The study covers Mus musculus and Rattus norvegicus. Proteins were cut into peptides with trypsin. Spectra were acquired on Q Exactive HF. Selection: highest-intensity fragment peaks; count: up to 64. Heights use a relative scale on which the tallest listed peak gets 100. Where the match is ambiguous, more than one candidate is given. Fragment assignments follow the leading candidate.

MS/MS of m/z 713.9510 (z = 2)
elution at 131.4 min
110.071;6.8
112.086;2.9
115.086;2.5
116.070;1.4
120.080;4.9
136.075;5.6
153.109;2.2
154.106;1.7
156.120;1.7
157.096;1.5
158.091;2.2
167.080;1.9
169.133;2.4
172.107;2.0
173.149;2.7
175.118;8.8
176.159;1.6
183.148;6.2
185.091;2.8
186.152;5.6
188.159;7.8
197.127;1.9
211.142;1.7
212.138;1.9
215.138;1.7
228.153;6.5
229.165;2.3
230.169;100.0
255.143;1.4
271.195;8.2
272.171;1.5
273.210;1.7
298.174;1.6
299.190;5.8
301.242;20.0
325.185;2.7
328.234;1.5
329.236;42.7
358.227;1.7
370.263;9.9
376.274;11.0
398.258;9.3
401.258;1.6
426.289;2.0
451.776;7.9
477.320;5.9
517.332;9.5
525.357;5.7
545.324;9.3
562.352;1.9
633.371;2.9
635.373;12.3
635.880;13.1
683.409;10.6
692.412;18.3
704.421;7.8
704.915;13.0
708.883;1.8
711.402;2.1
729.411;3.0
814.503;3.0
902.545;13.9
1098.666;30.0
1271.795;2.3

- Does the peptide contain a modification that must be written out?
  Yes, it has a TMT 6/10/11-plex tag on the N-terminus and a TMT 6/10/11-plex tag on K9.

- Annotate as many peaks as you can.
  376.27 (y1); 477.32 (y2); 692.41 (y4); 902.55 (y6); 451.78 (y6^2+); 1098.67 (y8); 329.24 (b1); 426.29 (b2); 525.36 (b3); 301.24 (a1); 325.19 (internal PLN); 230.17 (cleaved tag)

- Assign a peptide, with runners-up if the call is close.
  (+229.16)-VPVPLNTTK(+229.16) (99%)

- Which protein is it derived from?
  Zinc fingers and homeoboxes protein 2 (Zhx2, Q8C0C0, Mus musculus), residues 258 to 266; the same sequence is also encoded elsewhere (other genes: 1).

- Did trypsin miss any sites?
  None present.

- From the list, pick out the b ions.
  b1, b2 and b3.